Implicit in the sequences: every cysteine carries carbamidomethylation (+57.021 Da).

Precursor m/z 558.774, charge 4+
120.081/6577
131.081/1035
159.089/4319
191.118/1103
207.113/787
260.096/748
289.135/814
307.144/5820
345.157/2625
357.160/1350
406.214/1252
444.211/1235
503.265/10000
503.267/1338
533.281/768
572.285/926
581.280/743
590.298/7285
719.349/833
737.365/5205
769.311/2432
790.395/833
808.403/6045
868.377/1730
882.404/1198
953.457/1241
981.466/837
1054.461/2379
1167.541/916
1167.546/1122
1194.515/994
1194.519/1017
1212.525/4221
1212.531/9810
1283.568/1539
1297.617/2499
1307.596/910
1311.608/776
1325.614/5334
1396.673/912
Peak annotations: 307.144 (y2 +CK); 406.214 (y3 +V); 503.265 (y4 +P); 590.298 (y5 +S); 737.365 (y6 +F); 808.403 (y7 +A); 345.157 (b3 +SAW); 581.280 (b5 +VH); 953.457 (b8 +KDE); 1212.525 (b11 +SGD); 1325.614 (b12 +I); 289.135 (y2-H2O); 572.285 (y5-H2O); 719.349 (y6-H2O); 790.395 (y7-H2O); 1194.519 (b11-H2O); 1307.596 (b12-H2O); 131.081 (a2); 1297.617 (a12); 357.160 (PVC internal); 120.081 (imm(F)); 159.089 (imm(W))
Candidate: SAWVHKDESGDIVAFSPVCK
Probability: 99%
Alternative assignments: nothing close
Monoisotopic mass: 2231.0681 Da
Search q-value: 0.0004
Neutral mass: 2231.067 Da
Residues the ladder does not order: S1-W3, V4-H5, K6-E8, S9-D11, C19-K20

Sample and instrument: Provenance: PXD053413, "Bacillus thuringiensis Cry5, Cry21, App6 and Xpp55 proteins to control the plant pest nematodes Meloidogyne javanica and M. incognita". Species: Bacillus thuringiensis. The proteins underwent trypsin digestion. Which instrument? TripleTOF 6600.